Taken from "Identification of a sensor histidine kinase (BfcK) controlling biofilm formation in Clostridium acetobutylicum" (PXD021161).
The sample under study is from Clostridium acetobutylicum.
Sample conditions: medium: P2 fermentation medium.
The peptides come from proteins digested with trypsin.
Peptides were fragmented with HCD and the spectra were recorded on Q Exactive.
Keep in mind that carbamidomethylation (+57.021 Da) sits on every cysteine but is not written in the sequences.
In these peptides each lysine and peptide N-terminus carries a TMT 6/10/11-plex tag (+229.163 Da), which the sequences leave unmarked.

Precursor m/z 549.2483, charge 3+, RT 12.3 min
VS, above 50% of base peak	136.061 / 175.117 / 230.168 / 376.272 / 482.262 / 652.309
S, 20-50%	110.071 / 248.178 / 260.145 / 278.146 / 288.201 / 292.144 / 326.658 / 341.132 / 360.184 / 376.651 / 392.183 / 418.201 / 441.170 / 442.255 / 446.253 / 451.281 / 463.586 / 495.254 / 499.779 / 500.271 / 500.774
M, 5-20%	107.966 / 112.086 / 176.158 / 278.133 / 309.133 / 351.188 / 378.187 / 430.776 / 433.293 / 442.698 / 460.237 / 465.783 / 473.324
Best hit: M(+15.99)S(+79.97)HAEIPHNER, probability 99%
PTMs: oxidation on M1 and phosphorylation on S2; Molecular formula: C62[13C]4H106N20[15N]O24PS; Cleavages seen: 7 of 10; Taxon: Clostridium acetobutylicum; Order not shown by the fragments: M1-H3, N9-E10
Peak labels: 175.117 -> y1 +R, 418.201 -> y3 +NE, 278.133 -> y4(2+) +H, 652.309 -> y5 +P, 326.658 -> y5(2+), 341.132 -> b3(2+) +M(+15.99)S(+79.97)H, 376.651 -> b4(2+) +A, 441.170 -> b5(2+) +E, 292.144 -> b3-H3PO4(2+), 392.183 -> b5-H3PO4(2+), 110.071 -> Imm-H, 112.086 -> Imm-R-NH3, 230.168 -> cleaved tag